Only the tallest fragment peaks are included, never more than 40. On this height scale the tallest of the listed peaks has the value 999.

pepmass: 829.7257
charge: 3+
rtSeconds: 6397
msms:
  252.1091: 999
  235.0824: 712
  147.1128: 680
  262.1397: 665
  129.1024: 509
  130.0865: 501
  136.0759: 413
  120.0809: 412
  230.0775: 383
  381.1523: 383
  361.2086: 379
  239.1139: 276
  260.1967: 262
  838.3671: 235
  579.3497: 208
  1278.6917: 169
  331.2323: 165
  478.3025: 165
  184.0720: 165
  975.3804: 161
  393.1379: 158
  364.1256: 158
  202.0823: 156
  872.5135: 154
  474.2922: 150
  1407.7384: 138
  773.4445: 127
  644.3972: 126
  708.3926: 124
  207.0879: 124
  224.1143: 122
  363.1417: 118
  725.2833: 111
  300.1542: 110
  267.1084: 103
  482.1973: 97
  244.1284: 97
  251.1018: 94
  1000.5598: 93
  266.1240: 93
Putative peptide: NDYDQTHTPMFHQVEGLIVDK
Match confidence: confident
Chemical formula: C109H163N29O36S
Monoisotopic mass: 2486.1536 Da
Share of listed intensity explained: 55%
Backbone bonds with an ion: 11 of 20
Source protein: Phenylalanine--tRNA ligase alpha subunit (pheS, B4ETL0)
Observed mass: 2486.155 Da
Order taken from the database: N1-D2, D4-T8, P9-H12, G16-L17
Identified fragments: 147.1128 = y_1, 262.1397 = y_2, 361.2086 = y_3, 474.2922 = y_4, 644.3972 = y_6, 773.4445 = y_7, 872.5135 = y_8, 1000.5598 = y_9, 230.0775 = b_2, 393.1379 = b_3, 975.3804 = b_8, 129.1024 = y_1-H2O, 130.0865 = y_1-NH3, 244.1284 = y_2-H2O, 202.0823 = a_2, 239.1139 = int. TH, 266.1240 = int. HQ, 300.1542 = int. EGL, 120.0809 = immonium F, 136.0759 = immonium Y
Likely also present: NHETNELLETFALK [z=2] - 252.1091 = b_2, 260.1967 = y_2, 331.2323 = y_3, 381.1523 = b_3, 478.3025 = y_4, 482.1973 = b_4, 579.3497 = y_5, 708.3926 = y_6, 725.2833 = b_6, 838.3671 = b_7, 1278.6917 = y_11, 1407.7384 = y_12

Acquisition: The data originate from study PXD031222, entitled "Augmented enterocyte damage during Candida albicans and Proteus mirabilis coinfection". Species in the dataset: Candida albicans and Proteus mirabilis HI4320. The sample: strain: HI4320; medium: KBM cell culture medium; treatment: none (unconditioned medium); time: 5 h. The digesting enzyme was trypsin. The mass spectrometer was Q Exactive HF.